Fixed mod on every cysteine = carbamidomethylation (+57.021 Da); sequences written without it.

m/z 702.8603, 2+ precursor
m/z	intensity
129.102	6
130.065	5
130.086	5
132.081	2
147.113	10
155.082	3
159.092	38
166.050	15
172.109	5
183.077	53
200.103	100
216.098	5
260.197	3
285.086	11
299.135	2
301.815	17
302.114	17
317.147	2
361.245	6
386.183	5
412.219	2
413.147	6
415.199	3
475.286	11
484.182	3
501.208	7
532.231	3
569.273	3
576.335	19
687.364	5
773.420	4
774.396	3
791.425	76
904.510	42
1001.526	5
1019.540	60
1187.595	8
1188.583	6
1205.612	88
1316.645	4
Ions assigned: 147.113 [y1] | 260.197 [y2] | 361.245 [y3] | 475.286 [y4] | 576.335 [y5] | 791.425 [y7] | 904.510 [y8] | 1019.540 [y9] | 1205.612 [y10] | 200.103 [b2] | 386.183 [b3] | 501.208 [b4] | 129.102 [y1-H2O] | 130.086 [y1-NH3] | 687.364 [y6-NH3] | 773.420 [y7-H2O] | 774.396 [y7-NH3] | 1001.526 [y9-H2O] | 1187.595 [y10-H2O] | 1188.583 [y10-NH3] | 1316.645 [y11-NH3] | 183.077 [b2-NH3] | 484.182 [b4-NH3] | 172.109 [a2] | 216.098 [internal SQ] | 299.135 [internal SQT-H2O] | 302.114 [internal WD] | 317.147 [internal SQT] | 415.199 [internal WDL] | 159.092 [W immonium]
Candidate: AQWDLSQTNTIK, probability 99%
Mods: none
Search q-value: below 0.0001
Organism: Sordaria macrospora
Order not shown by the fragments: A1-Q2, S6-Q7

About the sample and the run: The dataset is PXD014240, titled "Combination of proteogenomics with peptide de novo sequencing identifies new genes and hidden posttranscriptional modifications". The sample was prepared from Sordaria macrospora. Sample details: strain: R19027 (wild type); genotype: wild type; genome: PRJNA391581; material: mycelium; time: 7 days; medium: BMM liquid medium; method: trypsin digestion, pH 8. Cleavage enzyme: trypsin.